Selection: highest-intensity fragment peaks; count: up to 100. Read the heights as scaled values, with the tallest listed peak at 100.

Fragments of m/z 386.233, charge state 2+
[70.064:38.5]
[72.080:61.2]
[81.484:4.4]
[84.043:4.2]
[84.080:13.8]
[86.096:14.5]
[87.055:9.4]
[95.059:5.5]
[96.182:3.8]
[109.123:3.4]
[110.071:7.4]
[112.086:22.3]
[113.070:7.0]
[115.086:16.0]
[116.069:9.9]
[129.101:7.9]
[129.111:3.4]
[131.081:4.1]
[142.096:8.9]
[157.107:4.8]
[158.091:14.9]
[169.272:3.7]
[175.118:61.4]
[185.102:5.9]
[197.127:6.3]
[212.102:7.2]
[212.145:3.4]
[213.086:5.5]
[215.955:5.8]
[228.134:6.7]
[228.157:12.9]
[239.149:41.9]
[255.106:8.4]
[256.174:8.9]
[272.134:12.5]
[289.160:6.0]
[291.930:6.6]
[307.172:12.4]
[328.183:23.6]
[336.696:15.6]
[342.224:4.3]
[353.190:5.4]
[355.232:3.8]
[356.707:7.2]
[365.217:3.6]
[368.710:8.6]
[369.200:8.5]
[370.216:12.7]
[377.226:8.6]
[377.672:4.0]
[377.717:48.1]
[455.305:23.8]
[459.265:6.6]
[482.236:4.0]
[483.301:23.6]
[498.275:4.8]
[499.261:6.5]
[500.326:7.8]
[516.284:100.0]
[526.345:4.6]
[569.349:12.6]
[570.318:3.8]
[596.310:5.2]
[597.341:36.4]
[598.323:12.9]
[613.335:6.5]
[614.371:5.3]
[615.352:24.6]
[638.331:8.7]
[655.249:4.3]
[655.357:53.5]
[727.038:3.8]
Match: VRGGLNR - 99%
Calculated mass: 770.4511 Da | Share of listed intensity explained: 65% | Backbone bonds with an ion: 6 of 6 | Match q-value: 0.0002 | Source protein: Rhoptry protein ROP1 (ROP1, A0A125YP48) | Residues: 330-336 | Protein's organism: Toxoplasma gondii
Fragment assignments: 175.118 y1, 289.160 y2, 459.265 y4, 516.284 y5, 336.696 y6²⁺, 256.174 b2, 370.216 b4, 483.301 b5, 597.341 b6, 157.107 y1-H2O, 158.091 y1-NH3, 272.134 y2-NH3, 499.261 y5-NH3, 655.357 y6-NH3, 328.183 y6-NH3²⁺, 239.149 b2-NH3, 353.190 b4-NH3, 342.224 a4, 455.305 a5, 569.349 a6, 377.226 prec-H2O²⁺, 377.717 prec-NH3²⁺, 228.134 internal LN, 72.080 immonium V, 86.096 immonium L/I, 87.055 immonium N, 112.086 immonium R-NH3, 129.111 immonium R

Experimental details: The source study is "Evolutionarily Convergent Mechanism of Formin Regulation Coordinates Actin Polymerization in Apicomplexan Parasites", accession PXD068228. The sample material stems from Toxoplasma gondii ME49. The sample: strain: ME49; extract: in-gel tryptic digest. Peptides were produced with trypsin as the protease. Instrument: Orbitrap Eclipse.